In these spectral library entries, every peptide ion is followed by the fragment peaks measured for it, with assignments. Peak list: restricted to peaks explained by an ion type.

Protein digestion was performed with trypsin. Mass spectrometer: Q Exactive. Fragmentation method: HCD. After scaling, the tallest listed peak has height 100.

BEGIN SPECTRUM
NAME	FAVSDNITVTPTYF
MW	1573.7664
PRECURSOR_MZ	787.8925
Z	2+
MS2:
120.081   30 <immonium F>
136.076   100 <immonium Y>
143.118   5 <int. AV-CO>
166.086   15 <y1>
171.113   15 <int. AV>
173.128   5 <int. TV-CO>
181.097   23 <int. TP-H2O>
191.117   7 <a2>
199.107   23 <int. TP>
200.139   7 <int. NI-CO>
201.124   6 <int. TV>
219.112   20 <b2>
228.134   7 <int. NI>
237.123   13 <int. TY-CO>
265.118   14 <int. TY>
282.145   14 <int. TPT-H2O>
300.155   8 <int. TPT>
318.181   6 <b3>
329.149   46 <y2>
343.163   4 <int. DNI>
344.160   16 <int. PTY-H2O>
362.170   10 <int. PTY>
412.183   4 <y3-H2O>
430.194   10 <y3>
463.219   10 <int. TPTY>
509.238   6 <y4-H2O>
527.249   65 <y4>
617.251   5 <b6-NH3>
628.295   43 <y5>
634.280   6 <b6>
719.371   5 <a7>
730.339   11 <b7-NH3>
747.367   17 <b7>
830.404   12 <b8-H2O>
848.414   9 <b8>
929.472   14 <b9-H2O>
947.482   11 <b9>
1030.523   7 <b10-H2O>
1031.519   8 <b10-H2O iso1>
1048.526   10 <b10>
1228.622   4 <b12-H2O>
END SPECTRUM
Reliability: confident, 99%

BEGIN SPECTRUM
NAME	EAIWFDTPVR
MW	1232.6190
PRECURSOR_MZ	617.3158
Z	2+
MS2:
86.097   100 <immonium L/I>
102.055   7 <a1>
120.081   29 <immonium F>
157.133   9 <int. AI-CO>
159.092   20 <immonium W>
173.092   6 <a2>
175.119   17 <y1>
183.076   7 <b2-H2O>
185.127   5 <int. AI>
201.087   28 <b2>
300.169   4 <int. IW>
314.172   6 <b3>
371.239   7 <y3>
452.221   7 <y7-NH3^2>
472.289   19 <y4>
482.241   6 <b4-H2O>
587.314   21 <y5>
734.380   35 <y6>
920.460   34 <y7>
1033.550   5 <y8>
END SPECTRUM
Reliability: confident, 99%

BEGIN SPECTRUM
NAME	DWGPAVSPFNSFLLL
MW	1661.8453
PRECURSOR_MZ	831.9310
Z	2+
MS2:
120.081   100 <immonium F>
159.092   10 <immonium W>
226.119   8 <int. GPA>
227.174   19 <y2-H2O>
245.186   70 <y2>
274.118   19 <a2>
302.113   19 <b2>
359.172   15 <int. PFN>
446.203   21 <int. SPFN>
527.224   17 <b5>
593.270   9 <int. PFNSF>
598.298   13 <a6>
626.292   83 <b6>
695.315   9 <b7-H2O>
706.357   18 <int. PFNSFL>
713.323   27 <b7>
950.527   8 <y8>
1037.565   11 <y9>
1140.506   18 <b11-H2O>
1158.519   29 <b11>
1287.574   17 <b12-H2O>
1288.568   17 <b12-NH3>
1305.583   26 <b12>
1400.655   9 <b13-H2O>
1401.669   13 <b13-H2O iso1>
1418.677   20 <b13>
END SPECTRUM
Reliability: confident, 99%

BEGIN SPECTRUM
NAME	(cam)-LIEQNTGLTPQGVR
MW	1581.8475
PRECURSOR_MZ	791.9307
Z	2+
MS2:
143.118   58 <a1>
175.119   16 <y1>
256.202   100 <a2>
258.108   3 <int. EQ>
284.197   34 <b2>
331.208   6 <y3>
372.151   3 <int. EQN>
413.240   21 <b3>
541.298   8 <b4>
556.320   56 <y5>
655.342   7 <b5>
657.367   29 <y6>
738.372   4 <b6-H2O>
739.357   6 <b6-NH3>
756.388   6 <b6>
795.404   3 <b7-H2O>
813.410   4 <b7>
827.472   31 <y8>
928.522   21 <y9>
1025.535   4 <y10-NH3>
1042.563   29 <y10>
1153.600   7 <y11-NH3>
1170.620   29 <y11>
1281.663   6 <y12-H2O>
1282.648   13 <y12-NH3>
1299.664   59 <y12>
1412.753   4 <y13>
END SPECTRUM
Reliability: probable, 85%